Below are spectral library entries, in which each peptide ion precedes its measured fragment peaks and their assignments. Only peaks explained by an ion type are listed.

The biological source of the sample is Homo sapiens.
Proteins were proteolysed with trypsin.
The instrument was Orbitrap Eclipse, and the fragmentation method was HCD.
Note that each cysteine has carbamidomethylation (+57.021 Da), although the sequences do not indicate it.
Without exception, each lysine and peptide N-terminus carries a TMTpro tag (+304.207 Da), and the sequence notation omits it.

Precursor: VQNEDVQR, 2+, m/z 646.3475
'158.092' '6' <y1-NH3>;
'175.118' '40' <y1>;
'286.150' '14' <y2-NH3>;
'303.176' '12' <y2>;
'305.213' '14' <whole tag>;
'359.118' '5' <internal NED>;
'376.286' '17' <a1>;
'385.218' '5' <y3-NH3>;
'402.244' '100' <y3>;
'404.281' '37' <b1>;
'487.176' '6' <internal QNED>;
'500.245' '5' <y4-NH3>;
'517.271' '23' <y4>;
'532.339' '18' <b2>;
'637.341' '4' <precursor-H2O²⁺>;
'637.834' '10' <precursor-NH3²⁺>;
'743.328' '6' <y6-NH3>;
'747.429' '3' <a4>;
'760.355' '9' <y6>;
'775.424' '10' <b4>;
'870.402' '5' <y7-H2O>;
'871.386' '7' <y7-NH3>;
'873.422' '5' <b5-NH3>;
'888.413' '21' <y7>;
'890.449' '66' <b5>;
'961.523' '3' <a6>;
'989.517' '16' <b6>
ID confidence: 0.99